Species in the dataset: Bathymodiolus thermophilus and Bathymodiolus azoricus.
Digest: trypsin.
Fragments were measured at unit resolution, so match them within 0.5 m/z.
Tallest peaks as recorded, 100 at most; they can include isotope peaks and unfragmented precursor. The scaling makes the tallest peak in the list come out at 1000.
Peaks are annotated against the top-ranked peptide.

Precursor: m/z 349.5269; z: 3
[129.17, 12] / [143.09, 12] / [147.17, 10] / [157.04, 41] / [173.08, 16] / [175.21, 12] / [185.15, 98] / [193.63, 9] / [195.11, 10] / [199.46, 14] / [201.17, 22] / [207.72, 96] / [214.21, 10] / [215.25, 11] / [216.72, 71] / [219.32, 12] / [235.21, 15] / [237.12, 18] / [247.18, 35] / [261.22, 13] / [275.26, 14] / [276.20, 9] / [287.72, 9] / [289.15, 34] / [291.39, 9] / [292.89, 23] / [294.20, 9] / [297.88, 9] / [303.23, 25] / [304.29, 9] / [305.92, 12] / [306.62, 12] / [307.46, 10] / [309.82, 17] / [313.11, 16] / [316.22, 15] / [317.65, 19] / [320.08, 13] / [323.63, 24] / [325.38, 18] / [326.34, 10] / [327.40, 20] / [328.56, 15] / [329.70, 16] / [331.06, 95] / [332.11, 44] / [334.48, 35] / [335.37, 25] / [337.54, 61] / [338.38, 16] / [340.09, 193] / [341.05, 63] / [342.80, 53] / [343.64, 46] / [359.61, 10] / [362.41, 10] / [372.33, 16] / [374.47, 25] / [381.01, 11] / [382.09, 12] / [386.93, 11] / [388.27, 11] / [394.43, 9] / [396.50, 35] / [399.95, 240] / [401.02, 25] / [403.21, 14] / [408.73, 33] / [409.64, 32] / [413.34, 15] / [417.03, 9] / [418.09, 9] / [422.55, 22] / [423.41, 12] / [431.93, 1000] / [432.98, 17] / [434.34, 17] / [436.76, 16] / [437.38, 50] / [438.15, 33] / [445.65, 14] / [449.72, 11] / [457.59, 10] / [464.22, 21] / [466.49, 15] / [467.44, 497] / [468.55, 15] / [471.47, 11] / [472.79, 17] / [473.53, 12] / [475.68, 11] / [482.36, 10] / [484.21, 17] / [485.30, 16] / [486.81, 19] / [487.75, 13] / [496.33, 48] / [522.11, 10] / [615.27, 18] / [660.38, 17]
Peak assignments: y2 +KR (303.23); y5++ +LDE (331.06); y6++ +M (396.50); y7++ +A (431.93); y8++ +A (467.44); b2 +IA (185.15)
First choice: IAAMLDEKR
Estimated confidence: 95%
Mods: none
Error: -0.1 ppm
Matched intensity: 43%
Bonds covered: 5 of 8
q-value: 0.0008
Order taken from the database: L5-E7, K8-R9